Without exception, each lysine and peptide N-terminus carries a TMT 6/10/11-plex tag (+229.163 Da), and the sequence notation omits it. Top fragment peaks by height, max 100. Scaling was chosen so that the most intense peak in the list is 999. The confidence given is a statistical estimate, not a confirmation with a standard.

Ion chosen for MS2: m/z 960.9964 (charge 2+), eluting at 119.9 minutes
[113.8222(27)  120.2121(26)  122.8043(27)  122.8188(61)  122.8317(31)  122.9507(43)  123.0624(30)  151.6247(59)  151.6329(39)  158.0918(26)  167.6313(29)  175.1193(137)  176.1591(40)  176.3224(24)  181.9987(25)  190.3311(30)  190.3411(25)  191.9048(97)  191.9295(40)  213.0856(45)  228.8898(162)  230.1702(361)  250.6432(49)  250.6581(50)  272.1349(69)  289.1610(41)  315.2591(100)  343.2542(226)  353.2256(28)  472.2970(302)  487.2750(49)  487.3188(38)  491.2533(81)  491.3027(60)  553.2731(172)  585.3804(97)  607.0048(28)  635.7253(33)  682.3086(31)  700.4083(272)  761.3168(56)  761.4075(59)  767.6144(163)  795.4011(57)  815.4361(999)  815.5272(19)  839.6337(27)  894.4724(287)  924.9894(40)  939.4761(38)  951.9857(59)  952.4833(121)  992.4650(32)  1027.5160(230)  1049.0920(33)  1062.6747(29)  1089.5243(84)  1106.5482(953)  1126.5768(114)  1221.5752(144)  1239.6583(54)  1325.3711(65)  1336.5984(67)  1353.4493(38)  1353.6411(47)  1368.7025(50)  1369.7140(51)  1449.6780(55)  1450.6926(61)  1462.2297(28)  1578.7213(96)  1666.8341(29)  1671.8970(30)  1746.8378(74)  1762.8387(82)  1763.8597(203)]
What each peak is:
158.09  y1-NH3
175.12  y1
213.09  int(DP)
230.17  whole tag
272.13  y2-NH3
289.16  y2
315.26  a1
343.25  b1
472.30  b2
553.27  y4
585.38  b3
682.31  y5
700.41  b4
795.40  y6
815.44  b5
894.47  y7
951.99  precursor-H2O^2
952.48  precursor-NH3^2
992.47  y8-NH3
1027.52  b7
1089.52  y9-NH3
1106.55  y9
1126.58  b8
1221.58  y10
1239.66  b9
1336.60  y11
1368.70  b10
1369.71  b10+i
1449.68  y12
1450.69  y12+i
1578.72  y13
Peptide call: LEIDDPDVIETYNR
Reliability: very high, 99%
Molecular formula: C81[13C]4H134N19[15N]O30
Monoisotopic mass: 1919.9679 Da
Intensity explained: 70%
Bonds covered: 11 of 13
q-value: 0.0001
Neutral mass: 1919.978 Da
Order taken from the database: P6-D7, T11-Y12

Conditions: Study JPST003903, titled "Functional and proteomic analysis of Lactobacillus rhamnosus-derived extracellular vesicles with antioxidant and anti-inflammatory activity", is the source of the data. This sample is of Lacticaseibacillus rhamnosus origin. Experimental condition: strain: BS-Pro-8 (KCTC 15876BP); material: bacterial vesicles (extracellular vesicles and cell-derived vesicles, pooled); method: TMT 6-plex, nano-LC C18, Orbitrap Exploris 480; tmt channels: extracellular vesicles and cell-derived vesicles. The proteins had been digested by trypsin. Which fragmentation method? HCD.